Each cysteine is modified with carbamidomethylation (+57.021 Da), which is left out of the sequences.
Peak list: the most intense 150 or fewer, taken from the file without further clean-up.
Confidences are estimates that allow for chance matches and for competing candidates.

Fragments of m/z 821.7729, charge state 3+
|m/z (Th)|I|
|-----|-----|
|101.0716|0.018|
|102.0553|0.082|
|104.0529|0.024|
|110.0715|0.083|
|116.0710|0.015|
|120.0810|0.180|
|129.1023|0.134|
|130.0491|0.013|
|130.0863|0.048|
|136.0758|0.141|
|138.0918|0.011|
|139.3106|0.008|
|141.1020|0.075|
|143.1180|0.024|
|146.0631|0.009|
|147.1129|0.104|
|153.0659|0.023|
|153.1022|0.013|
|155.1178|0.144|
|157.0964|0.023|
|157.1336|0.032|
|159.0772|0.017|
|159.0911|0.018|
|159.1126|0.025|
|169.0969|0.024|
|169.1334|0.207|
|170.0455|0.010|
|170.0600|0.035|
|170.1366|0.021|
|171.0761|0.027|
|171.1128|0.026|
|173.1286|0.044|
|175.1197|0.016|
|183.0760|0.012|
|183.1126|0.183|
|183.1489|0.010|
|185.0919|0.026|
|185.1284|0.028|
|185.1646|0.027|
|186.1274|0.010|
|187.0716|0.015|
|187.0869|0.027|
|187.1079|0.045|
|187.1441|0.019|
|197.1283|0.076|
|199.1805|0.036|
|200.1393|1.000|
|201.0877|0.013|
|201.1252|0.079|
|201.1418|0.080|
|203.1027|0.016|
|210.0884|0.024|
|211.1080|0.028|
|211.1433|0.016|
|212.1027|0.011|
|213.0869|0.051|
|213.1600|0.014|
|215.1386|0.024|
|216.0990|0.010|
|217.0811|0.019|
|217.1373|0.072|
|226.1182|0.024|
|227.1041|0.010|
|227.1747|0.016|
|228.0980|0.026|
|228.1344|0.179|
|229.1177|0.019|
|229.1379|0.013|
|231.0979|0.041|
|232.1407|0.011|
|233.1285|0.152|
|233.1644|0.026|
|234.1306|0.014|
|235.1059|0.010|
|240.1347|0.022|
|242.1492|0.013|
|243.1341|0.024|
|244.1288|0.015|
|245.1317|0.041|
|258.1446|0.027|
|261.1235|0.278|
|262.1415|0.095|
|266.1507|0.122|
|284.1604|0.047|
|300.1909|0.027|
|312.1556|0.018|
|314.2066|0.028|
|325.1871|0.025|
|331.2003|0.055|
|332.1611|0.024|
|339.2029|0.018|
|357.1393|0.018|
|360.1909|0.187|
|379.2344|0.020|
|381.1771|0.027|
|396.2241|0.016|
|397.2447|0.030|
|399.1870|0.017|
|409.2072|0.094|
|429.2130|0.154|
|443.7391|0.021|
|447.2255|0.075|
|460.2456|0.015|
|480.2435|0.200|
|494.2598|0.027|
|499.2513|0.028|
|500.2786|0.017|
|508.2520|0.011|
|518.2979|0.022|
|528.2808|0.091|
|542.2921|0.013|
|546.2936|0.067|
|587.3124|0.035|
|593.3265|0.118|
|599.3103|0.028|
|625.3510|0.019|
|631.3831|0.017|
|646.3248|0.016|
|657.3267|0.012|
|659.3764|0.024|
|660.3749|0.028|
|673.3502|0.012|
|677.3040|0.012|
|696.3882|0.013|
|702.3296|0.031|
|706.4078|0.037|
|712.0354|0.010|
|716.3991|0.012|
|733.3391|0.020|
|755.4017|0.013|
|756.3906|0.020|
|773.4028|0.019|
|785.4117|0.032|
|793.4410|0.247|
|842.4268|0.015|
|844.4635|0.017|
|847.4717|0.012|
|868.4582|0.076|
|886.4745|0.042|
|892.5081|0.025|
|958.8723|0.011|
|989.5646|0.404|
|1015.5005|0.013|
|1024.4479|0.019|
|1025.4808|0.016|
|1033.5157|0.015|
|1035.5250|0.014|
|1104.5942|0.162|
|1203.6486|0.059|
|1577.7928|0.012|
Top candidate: NIPYVSVLGSTEVDPVSLIAFDK
Reliability: near certain, 99%
Molecular formula: C113H179N25O36; Precursor mass error: +1.0 ppm; Bond coverage: 16 of 22; Measured neutral mass: 2462.297 Da; Order not shown by the fragments: N1-I2, Y4-V5, S6-V7, G9-E12
Matched peaks: [(147.1129, "y1 +K"), (262.1415, "y2 +D"), (409.2072, "y3 +F"), (480.2435, "y4 +A"), (593.3265, "y5 +I"), (706.4078, "y6 +L"), (793.4410, "y7 +S"), (892.5081, "y8 +V"), (989.5646, "y9 +P"), (1104.5942, "y10 +D"), (1203.6486, "y11 +V"), (1577.7928, "y15"), (228.1344, "b2 +NI"), (325.1871, "b3 +P"), (587.3124, "b5 +YV"), (773.4028, "b7 +SV"), (129.1023, "y1-H2O"), (130.0863, "y1-NH3"), (244.1288, "y2-H2O"), (886.4745, "y17-H2O++"), (211.1080, "b2-NH3"), (657.3267, "b6-NH3"), (755.4017, "b7-H2O"), (756.3906, "b7-NH3"), (200.1393, "a2"), (143.1180, "LG-CO internal"), (157.1336, "IA-CO internal"), (159.1126, "VS-CO internal"), (169.0969, "VS-H2O internal"), (169.1334, "PV-CO internal"), (171.1128, "LG internal"), (183.1489, "IP-CO internal"), (185.0919, "DP-CO internal"), (185.1284, "IA internal"), (185.1646, "VL-CO internal"), (187.1079, "VS internal"), (197.1283, "PV internal"), (199.1805, "LI-CO internal"), (203.1027, "TE-CO internal"), (211.1433, "IP internal"), (213.0869, "DP internal"), (213.1600, "VL internal"), (227.1747, "LI internal"), (229.1177, "EV internal"), (231.0979, "TE internal"), (233.1285, "PY-CO internal"), (240.1347, "LGS-H2O internal"), (258.1446, "LGS internal"), (261.1235, "PY internal"), (266.1507, "PVS-H2O internal"), (284.1604, "PVS internal"), (300.1909, "SVL internal"), (312.1556, "VDP internal"), (314.2066, "SLI internal"), (360.1909, "PYV internal"), (397.2447, "PVSL internal"), (399.1870, "DPVS internal"), (447.2255, "PYVS internal"), (546.2936, "PYVSV internal"), (659.3764, "PYVSVL internal"), (102.0553, "Imm-E"), (120.0810, "Imm-F"), (136.0758, "Imm-Y"), (170.1366, "PV-CO internal iso1"), (201.1418, "a2 iso1"), (229.1379, "b2 iso1"), (234.1306, "PY-CO internal iso1")]

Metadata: Protease: trypsin. Acquired on Q Exactive. Peaks come from MaxQuant's processed lists, in which most multiply charged fragments are given as 1+.